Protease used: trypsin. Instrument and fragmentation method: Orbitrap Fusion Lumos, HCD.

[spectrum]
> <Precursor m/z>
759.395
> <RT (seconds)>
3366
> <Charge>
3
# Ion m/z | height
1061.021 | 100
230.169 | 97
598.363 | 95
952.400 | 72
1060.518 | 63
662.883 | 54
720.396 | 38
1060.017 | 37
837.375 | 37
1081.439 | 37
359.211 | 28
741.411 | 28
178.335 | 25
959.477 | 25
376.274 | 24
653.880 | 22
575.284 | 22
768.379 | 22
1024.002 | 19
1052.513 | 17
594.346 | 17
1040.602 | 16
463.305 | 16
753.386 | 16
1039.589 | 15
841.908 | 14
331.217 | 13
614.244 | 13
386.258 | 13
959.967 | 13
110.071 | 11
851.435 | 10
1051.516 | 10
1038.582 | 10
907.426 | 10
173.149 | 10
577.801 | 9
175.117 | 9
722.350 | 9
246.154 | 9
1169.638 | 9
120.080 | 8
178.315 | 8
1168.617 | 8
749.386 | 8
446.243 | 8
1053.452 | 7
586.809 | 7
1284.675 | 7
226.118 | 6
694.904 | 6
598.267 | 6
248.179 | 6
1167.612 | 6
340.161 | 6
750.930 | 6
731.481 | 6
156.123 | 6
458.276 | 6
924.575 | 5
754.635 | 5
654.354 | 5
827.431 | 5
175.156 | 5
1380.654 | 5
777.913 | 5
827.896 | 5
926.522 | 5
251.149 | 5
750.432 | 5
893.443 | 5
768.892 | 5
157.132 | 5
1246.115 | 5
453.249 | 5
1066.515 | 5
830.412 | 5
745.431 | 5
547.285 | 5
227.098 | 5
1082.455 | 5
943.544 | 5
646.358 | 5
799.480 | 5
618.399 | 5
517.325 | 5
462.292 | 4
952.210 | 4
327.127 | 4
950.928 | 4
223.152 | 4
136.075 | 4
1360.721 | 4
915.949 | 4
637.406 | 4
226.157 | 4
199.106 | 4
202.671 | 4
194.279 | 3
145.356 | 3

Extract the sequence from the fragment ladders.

Precursor m/z = 759.395, charge = 3+, neutral mass = 2275.163 Da.

The y series goes from the C-terminus, and its starting value is water plus a proton (19.018):
y1 376.274: +357.256 = K(+229.16)
y2 463.305: +87.031 = S
y3 594.346: +131.041 = M
y4 741.411: +147.065 = F
What remains between the final y ion and the whole peptide (MH+)? 1534.76 = an unassigned stretch

Beginning at a proton (1.007), read the b ions from the N-terminus:
b1 359.211: +358.204 = E with the terminal +229.16
b2 446.243: +87.032 = S
b3 575.284: +129.041 = E
b4 722.350: +147.066 = F
b5 837.375: +115.025 = D
b6 952.400: +115.025 = D
b7 1081.439: +129.039 = E

From b 1081.439, y 741.411 and the neutral mass: 454.33 = a gap (could be K(+229.16) + P, in either order)

Sequence with mass gaps: (tmt)-ESEFDDE[454.33 Da]FMSK(tmt).

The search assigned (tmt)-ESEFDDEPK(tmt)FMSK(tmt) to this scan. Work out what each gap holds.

454.33: PK(tmt), 454.311 by calculation
Total: 2275.165 Da calculated, 2275.163 Da from the precursor.

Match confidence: confident, 99%
Fragment matches: 376.274 (y1) | 463.305 (y2) | 594.346 (y3) | 741.411 (y4) | 598.363 (y6²⁺) | 662.883 (y7²⁺) | 720.396 (y8²⁺) | 777.913 (y9²⁺) | 851.435 (y10²⁺) | 915.949 (y11²⁺) | 959.477 (y12²⁺) | 359.211 (b1) | 446.243 (b2) | 575.284 (b3) | 722.350 (b4) | 837.375 (b5) | 952.400 (b6) | 1081.439 (b7) | 768.379 (b9²⁺) | 841.908 (b10²⁺) | 907.426 (b11²⁺) | 223.152 (y2-H2O²⁺) | 653.880 (y7-H2O²⁺) | 768.892 (y9-H2O²⁺) | 331.217 (a1) | 547.285 (a3) | 1053.452 (a7) | 753.386 (precursor-H2O³⁺) | 120.080 (imm F) | 230.169 (tag ion)